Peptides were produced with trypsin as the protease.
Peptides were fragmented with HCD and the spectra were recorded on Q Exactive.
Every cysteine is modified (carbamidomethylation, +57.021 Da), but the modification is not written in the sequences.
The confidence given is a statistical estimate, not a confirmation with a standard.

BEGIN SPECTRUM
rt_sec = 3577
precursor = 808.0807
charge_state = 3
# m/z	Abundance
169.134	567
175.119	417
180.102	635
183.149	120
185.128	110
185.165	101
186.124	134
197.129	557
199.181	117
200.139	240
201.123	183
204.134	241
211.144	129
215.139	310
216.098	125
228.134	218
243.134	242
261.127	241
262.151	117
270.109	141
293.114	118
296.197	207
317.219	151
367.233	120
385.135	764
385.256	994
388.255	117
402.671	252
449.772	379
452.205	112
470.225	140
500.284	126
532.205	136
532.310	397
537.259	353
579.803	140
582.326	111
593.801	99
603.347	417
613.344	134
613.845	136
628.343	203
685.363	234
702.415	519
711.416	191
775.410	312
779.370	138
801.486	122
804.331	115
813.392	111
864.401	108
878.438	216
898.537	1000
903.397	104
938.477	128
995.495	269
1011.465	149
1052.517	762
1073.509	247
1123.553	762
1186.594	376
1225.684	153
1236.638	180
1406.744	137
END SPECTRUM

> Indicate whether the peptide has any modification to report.
Yes, it carries oxidation on M2.

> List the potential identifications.
IM(ox)YDGAHVLGLIAGGYFQDPLR (confidence 99%)

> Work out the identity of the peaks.
| m/z | ion |
|---|---|
| 175.12 | y1 |
| 197.13 | b2-64 |
| 261.13 | b2 |
| 385.26 | y3 |
| 402.67 | b7^2+ |
| 452.21 | b8^2+ |
| 500.28 | y4 |
| 537.26 | b10^2+ |
| 593.80 | b11^2+ |
| 628.34 | y5 |
| 775.41 | y6 |
| 804.33 | b7 |
| 903.40 | b8 |
| 938.48 | y7 |
| 995.50 | y8 |
| 1052.52 | y9 |
| 1073.51 | b10 |
| 1123.55 | y10 |
| 1186.59 | b11 |
| 1236.64 | y11 |
| 1406.74 | y13 |

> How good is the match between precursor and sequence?
The m/z should be 808.0790 in theory, so the error is +2.1 ppm.

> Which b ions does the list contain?
b2, b7, b8, b10 and b11.

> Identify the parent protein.
Serine hydroxymethyltransferase (glyA, O27433, Methanothermobacter thermautotrophicus), residues 194 to 215.